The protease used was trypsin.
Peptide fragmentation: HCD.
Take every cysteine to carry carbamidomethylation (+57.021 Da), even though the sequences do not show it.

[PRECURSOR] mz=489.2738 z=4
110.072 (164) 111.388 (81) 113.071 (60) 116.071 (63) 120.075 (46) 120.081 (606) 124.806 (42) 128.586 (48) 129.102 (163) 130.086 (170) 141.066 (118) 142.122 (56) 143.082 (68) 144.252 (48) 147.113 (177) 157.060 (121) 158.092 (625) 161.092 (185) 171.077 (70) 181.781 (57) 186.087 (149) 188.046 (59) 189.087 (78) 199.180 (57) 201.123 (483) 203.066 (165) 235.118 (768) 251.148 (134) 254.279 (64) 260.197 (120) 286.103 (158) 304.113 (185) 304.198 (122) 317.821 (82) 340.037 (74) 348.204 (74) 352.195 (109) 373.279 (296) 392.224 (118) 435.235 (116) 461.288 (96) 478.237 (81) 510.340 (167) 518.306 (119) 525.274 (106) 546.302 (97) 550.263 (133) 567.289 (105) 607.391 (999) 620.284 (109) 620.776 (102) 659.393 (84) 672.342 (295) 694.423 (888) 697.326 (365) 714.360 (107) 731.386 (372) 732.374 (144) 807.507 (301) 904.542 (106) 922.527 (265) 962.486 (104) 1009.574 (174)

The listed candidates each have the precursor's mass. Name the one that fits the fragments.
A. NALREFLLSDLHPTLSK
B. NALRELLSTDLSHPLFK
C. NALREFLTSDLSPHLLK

NALREFLTSDLSPHLLK, listed as C.

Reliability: 0.99
Annotated peaks: 607.391 y(5); 694.423 y(6); 235.118 internal-PH; 158.092 a(2); 120.081 F immonium; 201.123 internal-LS; 731.386 b(6); 807.507 y(7); 373.279 y(3); 922.527 y(8); 161.092 internal-TS-CO; 304.113 internal-TSD; 147.113 y(1); 1009.574 y(9); 130.086 y(1)-NH3; 510.340 y(4); 203.066 internal-SD; 110.072 H immonium; 129.102 y(1)-H2O; 286.103 internal-TSD-H2O; 186.087 b(2); 251.148 internal-HL; 304.198 y(5)++; 260.197 y(2); 435.235 internal-LSPH; 714.360 b(6)-NH3; 567.289 b(5)-NH3; 546.302 internal-LREF; 461.288 internal-PHLL; 189.087 internal-TS; 348.204 internal-PHL; 171.077 internal-TS-H2O